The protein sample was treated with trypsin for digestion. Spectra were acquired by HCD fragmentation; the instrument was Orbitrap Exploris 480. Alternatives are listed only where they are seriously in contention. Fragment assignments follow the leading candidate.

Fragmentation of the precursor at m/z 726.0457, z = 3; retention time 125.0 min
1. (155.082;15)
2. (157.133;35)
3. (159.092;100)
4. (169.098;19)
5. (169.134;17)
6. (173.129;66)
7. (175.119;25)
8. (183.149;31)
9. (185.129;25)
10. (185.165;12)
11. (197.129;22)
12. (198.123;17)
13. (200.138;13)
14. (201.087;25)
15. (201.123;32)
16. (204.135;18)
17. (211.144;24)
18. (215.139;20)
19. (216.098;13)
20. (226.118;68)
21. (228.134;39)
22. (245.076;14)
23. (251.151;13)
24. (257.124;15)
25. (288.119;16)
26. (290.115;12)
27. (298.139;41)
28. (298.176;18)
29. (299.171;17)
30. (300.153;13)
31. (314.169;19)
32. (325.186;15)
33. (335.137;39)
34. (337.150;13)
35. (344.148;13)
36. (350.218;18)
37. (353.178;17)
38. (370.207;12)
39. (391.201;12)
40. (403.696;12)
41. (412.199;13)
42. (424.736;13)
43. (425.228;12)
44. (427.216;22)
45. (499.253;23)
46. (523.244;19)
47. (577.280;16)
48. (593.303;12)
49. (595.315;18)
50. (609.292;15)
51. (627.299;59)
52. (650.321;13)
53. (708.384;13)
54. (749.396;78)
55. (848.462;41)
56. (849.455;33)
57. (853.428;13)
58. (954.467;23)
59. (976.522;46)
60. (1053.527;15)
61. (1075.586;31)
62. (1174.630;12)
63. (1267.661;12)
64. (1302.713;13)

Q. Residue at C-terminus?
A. Phenylalanine (F)

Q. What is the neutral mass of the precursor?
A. First m/z − 1.00728, then × 3: 2175.115 Da.

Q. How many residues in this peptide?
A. Residues: 19.

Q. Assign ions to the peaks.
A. {"577.280": "y4", "251.151": "b2", "350.218": "b3", "593.303": "b5", "650.321": "b6", "749.396": "b7", "848.462": "b8", "424.736": "b8^2", "976.522": "b9", "1075.586": "b10", "1302.713": "b12", "298.139": "internal-PAE", "325.186": "internal-VQP", "412.199": "internal-PQW", "159.092": "Imm-W"}

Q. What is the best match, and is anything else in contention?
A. LHVQDGVVQVVQPAEPQWF (prob. 0.99)

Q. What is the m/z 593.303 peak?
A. m/z 593.303 is labelled b5, which refers to the first 5 residues (LHVQD), charge 1+.

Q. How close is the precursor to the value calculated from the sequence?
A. Expected m/z 726.0444; deviation +1.8 ppm.